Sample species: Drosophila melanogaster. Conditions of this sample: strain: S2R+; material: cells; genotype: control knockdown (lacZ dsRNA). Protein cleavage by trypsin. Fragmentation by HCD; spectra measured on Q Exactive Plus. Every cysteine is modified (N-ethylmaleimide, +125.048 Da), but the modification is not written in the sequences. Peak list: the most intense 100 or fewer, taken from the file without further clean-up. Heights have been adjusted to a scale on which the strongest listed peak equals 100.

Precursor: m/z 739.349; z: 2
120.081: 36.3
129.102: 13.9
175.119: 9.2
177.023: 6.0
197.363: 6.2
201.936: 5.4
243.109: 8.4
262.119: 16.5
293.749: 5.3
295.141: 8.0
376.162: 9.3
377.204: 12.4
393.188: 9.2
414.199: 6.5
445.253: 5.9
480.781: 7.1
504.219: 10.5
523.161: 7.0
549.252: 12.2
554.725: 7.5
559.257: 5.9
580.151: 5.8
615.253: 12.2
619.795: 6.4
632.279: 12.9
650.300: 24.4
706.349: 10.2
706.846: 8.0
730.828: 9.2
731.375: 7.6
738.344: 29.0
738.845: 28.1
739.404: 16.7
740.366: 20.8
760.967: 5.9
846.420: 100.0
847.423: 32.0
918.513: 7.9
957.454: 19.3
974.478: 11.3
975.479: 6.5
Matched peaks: y3+ = 377.204 | y5+ = 549.252 | y6+ = 650.300 | y8+ = 846.420 | y9+ = 974.478 | b2+ = 262.119 | b3+ = 376.162 | b4+ = 504.219 | b5+ = 632.279 | y1-H2O+ = 129.102 | y9-NH3+ = 957.454 | b5-NH3+ = 615.253 | internal NQ = 243.109 | imm(F) = 120.081 | y8+ 13C = 847.423 | y9+ 13C = 975.479
Suggested sequence: FNNQQPVTGDTEK (99%)
Modified residues: none; Chemical formula: C62H96N18O24; Calculated monoisotopic mass: 1476.6845 Da; Matched intensity: 58%; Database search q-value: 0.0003; From protein: Poly [ADP-ribose] polymerase (Parp, P35875); Residues: 256-268; Protein's organism: Drosophila melanogaster